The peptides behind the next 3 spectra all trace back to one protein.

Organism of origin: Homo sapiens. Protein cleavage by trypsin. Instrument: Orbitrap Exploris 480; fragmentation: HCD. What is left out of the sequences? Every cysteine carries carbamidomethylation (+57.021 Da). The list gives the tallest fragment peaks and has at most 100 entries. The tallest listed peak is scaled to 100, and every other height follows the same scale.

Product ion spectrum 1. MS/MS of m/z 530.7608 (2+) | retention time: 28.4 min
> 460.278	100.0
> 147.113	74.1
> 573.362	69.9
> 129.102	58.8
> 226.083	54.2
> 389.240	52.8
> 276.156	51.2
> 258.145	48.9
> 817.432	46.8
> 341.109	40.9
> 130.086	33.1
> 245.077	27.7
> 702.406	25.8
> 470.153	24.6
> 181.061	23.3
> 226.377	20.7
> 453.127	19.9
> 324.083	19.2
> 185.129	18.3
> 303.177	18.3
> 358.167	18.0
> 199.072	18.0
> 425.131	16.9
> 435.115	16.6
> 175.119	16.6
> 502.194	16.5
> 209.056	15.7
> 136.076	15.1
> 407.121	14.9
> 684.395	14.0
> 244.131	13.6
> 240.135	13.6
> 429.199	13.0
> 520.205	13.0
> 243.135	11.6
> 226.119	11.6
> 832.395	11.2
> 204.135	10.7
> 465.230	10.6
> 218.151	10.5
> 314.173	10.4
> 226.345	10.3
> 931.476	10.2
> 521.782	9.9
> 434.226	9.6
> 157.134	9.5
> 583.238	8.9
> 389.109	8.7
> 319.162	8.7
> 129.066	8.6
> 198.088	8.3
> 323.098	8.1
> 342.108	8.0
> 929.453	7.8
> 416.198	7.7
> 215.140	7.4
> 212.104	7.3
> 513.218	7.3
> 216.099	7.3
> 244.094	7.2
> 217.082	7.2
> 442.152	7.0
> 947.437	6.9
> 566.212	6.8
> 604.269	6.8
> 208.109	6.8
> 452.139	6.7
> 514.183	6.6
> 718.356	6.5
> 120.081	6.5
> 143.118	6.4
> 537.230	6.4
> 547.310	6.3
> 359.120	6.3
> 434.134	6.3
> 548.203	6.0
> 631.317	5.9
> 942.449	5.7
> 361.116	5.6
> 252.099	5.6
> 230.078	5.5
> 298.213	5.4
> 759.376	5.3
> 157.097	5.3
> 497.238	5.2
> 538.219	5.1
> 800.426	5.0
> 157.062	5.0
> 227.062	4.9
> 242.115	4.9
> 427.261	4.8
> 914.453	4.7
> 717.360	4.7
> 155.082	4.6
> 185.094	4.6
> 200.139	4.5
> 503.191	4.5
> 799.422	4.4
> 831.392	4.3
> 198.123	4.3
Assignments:
ion	m/z
y1	147.11
y2	276.16
y3	389.24
y4	460.28
y5	573.36
y6	702.41
y7	817.43
y8	931.48
b2	244.09
b3	359.12
y1-H2O	129.10
y1-NH3	130.09
y2-H2O	258.15
y6-H2O	684.40
y7-H2O	799.42
y8-NH3	914.45
b2-H2O	226.08
b3-H2O	341.11
b4-H2O	470.15
b5-H2O	583.24
a2	216.10
int LA-CO	157.13
int LA	185.13
int EL-CO	215.14
int DE-CO	217.08
int ND	230.08
int EL	243.14
int DE	245.08
int LAL	298.21
int ELA	314.17
int DELA	429.20
Assignment: ENDELALEK
Estimated confidence: 99%

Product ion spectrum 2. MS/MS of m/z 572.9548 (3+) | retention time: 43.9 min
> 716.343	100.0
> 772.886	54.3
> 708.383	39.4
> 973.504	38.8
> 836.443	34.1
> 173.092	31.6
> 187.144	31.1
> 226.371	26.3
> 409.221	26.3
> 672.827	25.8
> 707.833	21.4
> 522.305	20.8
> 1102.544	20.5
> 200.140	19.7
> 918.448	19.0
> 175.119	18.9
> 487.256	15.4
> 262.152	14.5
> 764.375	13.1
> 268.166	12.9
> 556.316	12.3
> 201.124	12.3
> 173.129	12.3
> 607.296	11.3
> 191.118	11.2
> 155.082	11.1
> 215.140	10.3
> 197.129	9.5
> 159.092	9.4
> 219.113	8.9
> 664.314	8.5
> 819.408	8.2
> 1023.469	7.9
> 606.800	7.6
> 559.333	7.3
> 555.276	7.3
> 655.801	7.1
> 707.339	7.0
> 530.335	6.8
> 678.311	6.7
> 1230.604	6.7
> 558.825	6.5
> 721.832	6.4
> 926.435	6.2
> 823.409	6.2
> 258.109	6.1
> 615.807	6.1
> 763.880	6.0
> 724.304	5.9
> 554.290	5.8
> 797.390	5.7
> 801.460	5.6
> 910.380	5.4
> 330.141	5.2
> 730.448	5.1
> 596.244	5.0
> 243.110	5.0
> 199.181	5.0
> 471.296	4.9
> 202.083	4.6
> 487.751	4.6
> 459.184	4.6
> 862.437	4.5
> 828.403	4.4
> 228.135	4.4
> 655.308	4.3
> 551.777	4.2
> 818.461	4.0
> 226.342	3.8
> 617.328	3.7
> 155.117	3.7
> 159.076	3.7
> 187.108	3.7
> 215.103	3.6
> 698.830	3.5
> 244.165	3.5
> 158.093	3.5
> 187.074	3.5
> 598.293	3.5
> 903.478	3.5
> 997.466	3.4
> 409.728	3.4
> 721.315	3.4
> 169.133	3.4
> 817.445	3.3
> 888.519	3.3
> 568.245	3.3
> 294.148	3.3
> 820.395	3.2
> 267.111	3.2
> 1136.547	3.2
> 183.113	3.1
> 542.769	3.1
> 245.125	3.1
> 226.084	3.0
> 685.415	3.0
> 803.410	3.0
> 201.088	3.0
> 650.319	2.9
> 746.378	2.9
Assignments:
ion	m/z
y1	175.12
y2	262.15
y3	409.22
y4	522.31
y5	708.38
y6	836.44
y7	973.50
y8	1102.54
y8^2+	551.78
y9	1230.60
y9^2+	615.81
y10^2+	672.83
y11^2+	716.34
y12^2+	772.89
y13^2+	823.41
b2	173.09
b5	487.26
y1-NH3	158.09
y2-NH3	245.13
y8-H2O^2+	542.77
y9-H2O^2+	606.80
y9-NH3^2+	607.30
y10-NH3^2+	664.31
y11-H2O^2+	707.34
y11-NH3^2+	707.83
y12-H2O^2+	763.88
y12-NH3^2+	764.38
b2-H2O	155.08
b3-H2O	268.17
int LS-CO	173.13
int LS-H2O	183.11
int TL-CO	187.14
int TL-H2O	197.13
int LS	201.12
int SN	202.08
int TL	215.14
int NQ	243.11
int QE	258.11
int EH	267.11
int SNQ	330.14
int SNQE	459.18
Imm-W	159.09
Assignment: ATLSNQEHQWLFSR
Estimated confidence: 99%

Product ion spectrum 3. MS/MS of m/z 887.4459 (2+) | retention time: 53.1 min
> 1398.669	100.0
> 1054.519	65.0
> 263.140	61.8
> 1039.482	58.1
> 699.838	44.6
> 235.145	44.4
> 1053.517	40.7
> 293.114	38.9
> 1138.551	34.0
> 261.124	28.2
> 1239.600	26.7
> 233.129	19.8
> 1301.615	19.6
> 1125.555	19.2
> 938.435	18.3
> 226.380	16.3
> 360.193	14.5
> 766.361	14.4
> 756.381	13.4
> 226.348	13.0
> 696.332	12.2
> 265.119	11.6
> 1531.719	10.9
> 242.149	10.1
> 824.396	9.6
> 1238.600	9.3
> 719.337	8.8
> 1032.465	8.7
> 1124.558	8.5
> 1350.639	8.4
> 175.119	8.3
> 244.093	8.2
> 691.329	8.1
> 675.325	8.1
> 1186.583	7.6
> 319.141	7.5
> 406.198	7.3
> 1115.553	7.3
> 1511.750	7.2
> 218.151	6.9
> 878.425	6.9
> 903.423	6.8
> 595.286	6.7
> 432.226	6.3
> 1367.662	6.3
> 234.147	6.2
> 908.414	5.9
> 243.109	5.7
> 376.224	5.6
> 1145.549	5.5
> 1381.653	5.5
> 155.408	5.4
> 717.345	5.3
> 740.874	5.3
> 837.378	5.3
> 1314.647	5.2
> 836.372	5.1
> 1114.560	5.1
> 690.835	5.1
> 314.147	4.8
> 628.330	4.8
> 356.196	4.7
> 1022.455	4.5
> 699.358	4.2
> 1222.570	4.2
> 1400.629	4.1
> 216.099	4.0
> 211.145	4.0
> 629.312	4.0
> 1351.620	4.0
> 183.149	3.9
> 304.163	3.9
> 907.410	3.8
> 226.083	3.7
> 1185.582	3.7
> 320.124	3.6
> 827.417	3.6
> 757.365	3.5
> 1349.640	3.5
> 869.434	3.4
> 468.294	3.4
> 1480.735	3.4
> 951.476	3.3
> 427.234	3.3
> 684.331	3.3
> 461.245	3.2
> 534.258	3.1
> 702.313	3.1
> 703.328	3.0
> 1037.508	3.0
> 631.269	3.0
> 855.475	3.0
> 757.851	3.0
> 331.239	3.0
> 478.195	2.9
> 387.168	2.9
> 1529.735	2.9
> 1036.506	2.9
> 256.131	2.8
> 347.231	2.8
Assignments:
ion	m/z
y1	175.12
y2	304.16
y3	432.23
y4	595.29
y5	696.33
y6	824.40
y7	938.44
y8	1039.48
y9	1138.55
y10	1301.62
y11	1398.67
y11^2+	699.84
y12	1511.75
y12^2+	756.38
b2	263.14
b3	376.22
y8-NH3	1022.46
y11-NH3	1381.65
y11-H2O^2+	690.84
y11-NH3^2+	691.33
a2	235.15
int LP-CO	183.15
int LP	211.15
int TN	216.10
int PY-CO	233.13
int NQ	243.11
int PY	261.12
int TY	265.12
int PYV	360.19
Assignment: VYLPYVTNQTYQER
Estimated confidence: 99%

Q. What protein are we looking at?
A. Rho guanine nucleotide exchange factor 5 (ARHGEF5, Q12774).